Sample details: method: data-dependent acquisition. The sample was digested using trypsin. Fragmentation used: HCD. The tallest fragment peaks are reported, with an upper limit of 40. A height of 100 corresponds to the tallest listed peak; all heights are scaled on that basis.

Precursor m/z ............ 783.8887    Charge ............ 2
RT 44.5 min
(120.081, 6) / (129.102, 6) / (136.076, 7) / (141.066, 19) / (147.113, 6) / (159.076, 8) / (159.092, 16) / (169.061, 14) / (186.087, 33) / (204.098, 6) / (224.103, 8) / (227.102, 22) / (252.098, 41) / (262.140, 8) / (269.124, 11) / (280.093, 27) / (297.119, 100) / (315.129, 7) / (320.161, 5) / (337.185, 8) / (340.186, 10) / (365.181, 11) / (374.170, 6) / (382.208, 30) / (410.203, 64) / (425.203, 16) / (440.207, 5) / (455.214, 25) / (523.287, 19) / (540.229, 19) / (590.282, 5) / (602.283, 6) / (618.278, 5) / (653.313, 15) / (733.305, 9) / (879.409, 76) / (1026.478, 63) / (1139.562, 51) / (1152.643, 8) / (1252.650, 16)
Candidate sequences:
1) E(cam)QIIFPEIDYDK, 70%
Neutral mass: 1565.763 Da
Assigned peaks: {"147.113": "y1", "262.140": "y2", "425.203": "y3", "540.229": "y4", "653.313": "y5", "879.409": "y7", "440.207": "y7++", "1026.478": "y8", "1139.562": "y9", "1252.650": "y10", "315.129": "b2", "129.102": "y1-H2O", "297.119": "b2-H2O", "410.203": "b3-H2O", "523.287": "b4-H2O", "159.076": "a1", "227.102": "internal PE", "340.186": "internal PEI", "374.170": "internal FPE", "455.214": "internal PEID", "618.278": "internal PEIDY", "733.305": "internal PEIDYD", "120.081": "F immonium", "136.076": "Y immonium"}